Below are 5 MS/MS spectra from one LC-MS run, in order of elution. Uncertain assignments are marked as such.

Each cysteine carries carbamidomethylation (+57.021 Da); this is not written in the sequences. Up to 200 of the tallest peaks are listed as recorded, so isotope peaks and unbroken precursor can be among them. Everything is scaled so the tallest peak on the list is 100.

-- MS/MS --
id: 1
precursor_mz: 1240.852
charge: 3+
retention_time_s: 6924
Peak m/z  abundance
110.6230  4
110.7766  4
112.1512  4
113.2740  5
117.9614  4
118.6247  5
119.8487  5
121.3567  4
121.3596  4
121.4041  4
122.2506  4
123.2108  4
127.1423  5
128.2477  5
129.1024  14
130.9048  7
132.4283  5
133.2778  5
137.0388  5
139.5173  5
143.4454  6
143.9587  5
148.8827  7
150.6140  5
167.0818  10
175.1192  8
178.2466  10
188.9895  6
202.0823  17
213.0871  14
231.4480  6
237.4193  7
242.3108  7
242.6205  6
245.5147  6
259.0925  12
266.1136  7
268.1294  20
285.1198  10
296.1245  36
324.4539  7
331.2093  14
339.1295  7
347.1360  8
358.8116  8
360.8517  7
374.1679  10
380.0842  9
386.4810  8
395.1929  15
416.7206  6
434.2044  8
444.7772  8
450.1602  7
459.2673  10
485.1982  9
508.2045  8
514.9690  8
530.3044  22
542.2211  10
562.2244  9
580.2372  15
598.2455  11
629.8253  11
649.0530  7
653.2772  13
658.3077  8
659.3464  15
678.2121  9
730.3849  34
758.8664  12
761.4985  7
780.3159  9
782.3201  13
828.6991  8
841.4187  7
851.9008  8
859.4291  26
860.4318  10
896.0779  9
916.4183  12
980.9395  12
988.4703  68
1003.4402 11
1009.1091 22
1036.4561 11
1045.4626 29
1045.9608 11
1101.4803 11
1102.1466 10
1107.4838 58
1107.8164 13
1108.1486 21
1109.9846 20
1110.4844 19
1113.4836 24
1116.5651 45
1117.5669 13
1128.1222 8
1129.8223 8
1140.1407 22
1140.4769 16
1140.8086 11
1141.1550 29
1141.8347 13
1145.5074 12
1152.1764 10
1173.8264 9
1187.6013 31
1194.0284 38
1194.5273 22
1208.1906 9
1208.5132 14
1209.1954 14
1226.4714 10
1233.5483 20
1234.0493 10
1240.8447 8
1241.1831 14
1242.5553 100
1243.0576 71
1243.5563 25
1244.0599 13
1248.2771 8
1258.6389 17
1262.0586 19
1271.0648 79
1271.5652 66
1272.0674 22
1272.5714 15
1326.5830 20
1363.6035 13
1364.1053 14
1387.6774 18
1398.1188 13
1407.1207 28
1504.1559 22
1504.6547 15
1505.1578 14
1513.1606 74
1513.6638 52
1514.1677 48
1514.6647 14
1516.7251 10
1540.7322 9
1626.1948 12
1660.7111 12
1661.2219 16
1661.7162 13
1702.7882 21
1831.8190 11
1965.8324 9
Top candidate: NST[Phospho]PSEPDSGQGPPAEEEEGEEEAAKEEAEAQGVR
Certainty: 75%
Other contenders: NSTPS[Phospho]EPDSGQGPPAEEEEGEEEAAKEEAEAQGVR 20%
Too few site-determining ions to place the modification firmly.
Peak annotations (first sequence): y1 (175.12); y3 (331.21); y4 (459.27); y5 (530.30); y6 (659.35); y7 (730.38); y8 (859.43); y9 (988.47); y10 (1116.57); y11 (1187.60); y12 (1258.64); y12^2+ (629.83); y13 (1387.68); y14 (1516.73); y14^2+ (758.87); y16 (1702.79); y16^2+ (851.90); y17 (1831.82); y17^2+ (916.42); y18^2+ (980.94); y19^2+ (1045.46); y20^2+ (1109.98); y21^2+ (1145.51); y22^2+ (1194.03); y23^2+ (1242.56); y24^2+ (1271.06); y26^2+ (1363.60); y27^2+ (1407.12); y29^2+ (1513.16); y32^3+ (1113.48); y33^3+ (1173.83); b2 (202.08); y8-H2O (841.42); y19-H2O^2+ (1036.46); y23-H2O^2+ (1233.55); y24-H2O^2+ (1262.06); y25-NH3^2+ (1326.58); y27-H2O^2+ (1398.12); y29-H2O^2+ (1504.16); y32-H2O^2+ (1660.71); b3-H3PO4 (285.12); b6-H3PO4 (598.25); b6-H2O (678.21); precursor-H3PO4^3+ (1208.19); precursor^3+ (1240.84); internal-PD (213.09); internal-EE (259.09); internal-PPAE (395.19); internal-PDSGQ (485.20); internal-PDSGQG (542.22); internal-PPAEEE (653.28); y8 13C (860.43); y19^2+ 13C (1045.96); y20^2+ 13C (1110.48); y10 13C (1117.57); y22^2+ 13C (1194.53); y23-H2O^2+ 13C (1234.05); precursor^3+ 13C (1241.18); y23^2+ 13C (1243.06); y23^2+ 13C2 (1243.56); y23^2+ 13C3 (1244.06); y24^2+ 13C (1271.57); y24^2+ 13C2 (1272.07); y24^2+ 13C3 (1272.57); y26^2+ 13C (1364.11); y29-H2O^2+ 13C (1504.65); y29-H2O^2+ 13C2 (1505.16); y29^2+ 13C (1513.66); y29^2+ 13C2 (1514.17); y29^2+ 13C3 (1514.66); y32-H2O^2+ 13C (1661.22); y32-H2O^2+ 13C2 (1661.72)

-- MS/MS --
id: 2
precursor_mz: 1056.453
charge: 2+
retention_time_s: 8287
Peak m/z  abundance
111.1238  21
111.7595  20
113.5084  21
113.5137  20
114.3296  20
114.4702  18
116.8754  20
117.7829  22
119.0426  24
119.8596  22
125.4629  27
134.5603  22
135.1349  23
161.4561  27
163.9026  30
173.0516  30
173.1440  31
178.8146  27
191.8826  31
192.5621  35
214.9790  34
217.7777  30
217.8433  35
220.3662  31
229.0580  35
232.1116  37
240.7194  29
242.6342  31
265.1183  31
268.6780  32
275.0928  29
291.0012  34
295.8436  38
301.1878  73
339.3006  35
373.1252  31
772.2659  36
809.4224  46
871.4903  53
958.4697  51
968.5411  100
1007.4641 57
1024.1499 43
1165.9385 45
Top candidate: S[Phospho]EVDGGS[Phospho]GPPTPGPTTTLGPK
Certainty: 40%
Other contenders: S[Phospho]EVDGGSGPPT[Phospho]PGPTTTLGPK 15%
Too few site-determining ions to place the modification firmly.
Peak annotations (first sequence): y3 (301.19); y9 (871.49); y10 (968.54); precursor-H3PO4^2+ (1007.46)

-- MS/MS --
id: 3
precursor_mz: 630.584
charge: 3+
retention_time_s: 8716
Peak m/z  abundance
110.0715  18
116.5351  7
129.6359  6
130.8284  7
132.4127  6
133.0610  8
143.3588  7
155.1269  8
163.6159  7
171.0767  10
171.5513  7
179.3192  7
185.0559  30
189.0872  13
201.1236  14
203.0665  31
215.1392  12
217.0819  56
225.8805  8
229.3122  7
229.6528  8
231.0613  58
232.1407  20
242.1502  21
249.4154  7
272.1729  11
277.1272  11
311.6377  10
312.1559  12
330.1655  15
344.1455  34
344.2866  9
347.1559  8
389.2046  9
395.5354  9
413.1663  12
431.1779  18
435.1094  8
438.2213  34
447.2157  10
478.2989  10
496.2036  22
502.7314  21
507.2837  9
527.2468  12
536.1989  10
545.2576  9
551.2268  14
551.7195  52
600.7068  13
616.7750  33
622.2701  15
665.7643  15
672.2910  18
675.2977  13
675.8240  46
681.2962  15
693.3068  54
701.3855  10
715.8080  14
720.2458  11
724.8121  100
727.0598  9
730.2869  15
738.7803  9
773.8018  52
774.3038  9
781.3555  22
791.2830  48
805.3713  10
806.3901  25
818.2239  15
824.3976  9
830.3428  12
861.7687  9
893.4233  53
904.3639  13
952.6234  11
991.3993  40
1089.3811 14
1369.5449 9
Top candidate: DDISEIQSLAS[Phospho]DHS[Phospho]GR
Certainty: 99%
Peak annotations: y2 (232.14); y4 (536.20); y6 (818.22); y9 (1089.38); y11^2+ (665.76); y12^2+ (730.29); y13^2+ (773.80); y14^2+ (830.34); b2 (231.06); b3 (344.15); b4 (431.18); y4-H3PO4 (438.22); y5-H3PO4^2+ (277.13); y6-H3PO4 (720.25); y7-H3PO4 (791.28); y8-H3PO4 (904.36); y9-H3PO4 (991.40); y9-H3PO4^2+ (496.20); y10-NH3^2+ (600.71); y11-H3PO4^2+ (616.78); y12-H3PO4^2+ (681.30); y13-H3PO4^2+ (724.81); y14-H3PO4^2+ (781.36); b4-H2O (413.17); a2 (203.07); internal-SE-CO (189.09); internal-IS (201.12); internal-SE (217.08); internal-IQ (242.15); internal-ISE-H2O (312.16); internal-ISE (330.17); imm H (110.07); y13^2+ 13C (774.30)

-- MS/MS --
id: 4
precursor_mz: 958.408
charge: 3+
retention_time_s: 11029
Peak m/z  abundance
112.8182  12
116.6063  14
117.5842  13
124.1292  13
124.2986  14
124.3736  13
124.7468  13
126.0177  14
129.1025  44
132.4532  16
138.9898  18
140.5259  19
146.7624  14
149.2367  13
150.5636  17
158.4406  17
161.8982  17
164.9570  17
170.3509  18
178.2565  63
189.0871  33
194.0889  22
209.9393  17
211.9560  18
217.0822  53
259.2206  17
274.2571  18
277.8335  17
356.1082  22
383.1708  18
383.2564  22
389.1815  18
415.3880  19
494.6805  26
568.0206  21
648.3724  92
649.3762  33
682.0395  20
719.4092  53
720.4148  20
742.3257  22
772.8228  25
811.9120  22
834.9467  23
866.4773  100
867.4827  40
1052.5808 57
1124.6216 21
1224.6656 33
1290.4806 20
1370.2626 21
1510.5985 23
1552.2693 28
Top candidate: SEDDS[Phospho]AKFDSNEEDTASVFAPSFGLK
Certainty: 35%
Other contenders: SEDDSAKFDS[Phospho]NEEDTASVFAPSFGLK 20%
Too few site-determining ions to place the modification firmly.
Peak annotations (first sequence): y6 (648.37); y7 (719.41); y8 (866.48); y10 (1052.58); y12 (1224.67); b2 (217.08); y1-H2O (129.10); a2 (189.09); internal-PSFG (389.18); y6 13C (649.38); y7 13C (720.41); y8 13C (867.48)

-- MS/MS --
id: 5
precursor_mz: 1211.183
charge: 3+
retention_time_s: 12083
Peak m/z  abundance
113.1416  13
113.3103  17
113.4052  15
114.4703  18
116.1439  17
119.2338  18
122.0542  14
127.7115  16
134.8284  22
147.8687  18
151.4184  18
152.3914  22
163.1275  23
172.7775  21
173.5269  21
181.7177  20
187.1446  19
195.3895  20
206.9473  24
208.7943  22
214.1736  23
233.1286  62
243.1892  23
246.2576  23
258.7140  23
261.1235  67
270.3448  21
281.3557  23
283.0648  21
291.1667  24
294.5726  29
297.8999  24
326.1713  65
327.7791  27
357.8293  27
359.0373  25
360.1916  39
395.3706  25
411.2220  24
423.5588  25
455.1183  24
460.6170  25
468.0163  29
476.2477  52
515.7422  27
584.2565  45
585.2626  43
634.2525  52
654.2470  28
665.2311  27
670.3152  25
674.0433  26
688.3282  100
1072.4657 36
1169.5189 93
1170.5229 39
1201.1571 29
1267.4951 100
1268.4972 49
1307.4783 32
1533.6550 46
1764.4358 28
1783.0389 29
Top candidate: LIPLDEECAM[Oxidation]DETPYVETLEPGGSGGS[Phospho]PDGAGGSK
Certainty: 50%
Other contenders: LIPLDEECAM[Oxidation]DETPYVETLEPGGS[Phospho]GGSPDGAGGSK 10%
Too few site-determining ions to place the modification firmly.
Peak annotations (first sequence): y3 (291.17); y6 (476.25); y8 (688.33); y15 (1267.50); y15^2+ (634.25); b13 (1533.66); y8-H2O (670.32); y14-H3PO4 (1072.47); y15-H3PO4 (1169.52); internal-PLD (326.17); internal-PYV (360.19); internal-PLDEE (584.26); y15-H3PO4 13C (1170.52); y15 13C (1268.50)

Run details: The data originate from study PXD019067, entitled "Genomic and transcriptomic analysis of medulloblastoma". Taxonomy: Mus musculus. Primary cerebellar neural progenitor cells, trypsin digestion, phosphopeptide analysis; nano-LC (EASY-nLC 1200, PepMap C18, 260 min gradient) on Orbitrap Fusion Lumos, data-dependent HCD MS/MS, label-free; PEAKS Studio 8.5. Proteolytic enzyme: trypsin.